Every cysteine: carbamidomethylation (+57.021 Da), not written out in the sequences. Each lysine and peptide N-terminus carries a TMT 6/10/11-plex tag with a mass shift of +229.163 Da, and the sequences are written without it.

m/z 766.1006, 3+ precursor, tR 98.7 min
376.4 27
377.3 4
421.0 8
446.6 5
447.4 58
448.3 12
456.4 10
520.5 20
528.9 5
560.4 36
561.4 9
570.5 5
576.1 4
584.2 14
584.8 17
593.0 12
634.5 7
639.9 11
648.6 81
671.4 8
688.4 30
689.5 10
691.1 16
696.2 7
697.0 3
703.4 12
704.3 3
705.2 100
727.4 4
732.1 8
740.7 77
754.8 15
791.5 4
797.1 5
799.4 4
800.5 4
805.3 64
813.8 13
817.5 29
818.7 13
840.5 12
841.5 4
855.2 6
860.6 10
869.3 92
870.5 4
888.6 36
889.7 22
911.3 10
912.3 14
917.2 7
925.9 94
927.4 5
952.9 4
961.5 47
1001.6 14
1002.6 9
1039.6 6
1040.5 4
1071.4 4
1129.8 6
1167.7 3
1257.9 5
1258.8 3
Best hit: LTMQHAQQQLAEQLAK
Confidence: very strong, 99%
PTMs: only the fixed ones; Elemental formula: C94[13C]8H172N26[15N]2O29S; Calculated monoisotopic mass: 2295.2775 Da; Bond coverage: 12 of 15; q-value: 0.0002; From protein: 26S proteasome non-ATPase regulatory subunit 7 B (PAPYR_5107, A0ABQ8UIJ9); Residues: 305-320; Species: Paratrimastix pyriformis; Order not fixed by the main ion series: L1-Q4
Annotation: 376.4 y1, 447.4 y2, 560.4 y3, 688.4 y4, 817.5 y5, 888.6 y6, 1001.6 y7, 1129.8 y8, 1257.9 y9, 703.4 b4, 840.5 b5, 421.0 b5^2, 456.4 b6^2, 1039.6 b7, 520.5 b7^2, 1167.7 b8, 584.8 b8^2, 648.6 b9^2, 705.2 b10^2, 740.7 b11^2, 805.3 b12^2, 869.3 b13^2, 925.9 b14^2, 961.5 b15^2, 671.4 y4-17, 800.5 y5-17, 377.3 y1 13C, 448.3 y2 13C, 561.4 y3 13C, 689.5 y4 13C, 704.3 b4 13C, 818.7 y5 13C, 841.5 b5 13C, 889.7 y6 13C, 1002.6 y7 13C, 1040.5 b7 13C, 1258.8 y9 13C

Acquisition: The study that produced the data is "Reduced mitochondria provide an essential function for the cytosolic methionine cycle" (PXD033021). The sample comes from Paratrimastix pyriformis. The sample: material: cells; tmt channels: differential centrifugation subcellular fractions (LOPIT). Proteins were subjected to digestion with trypsin. Instrument and fragmentation method: Orbitrap Fusion, CID. MS2 resolution: low (0.5 m/z tolerance).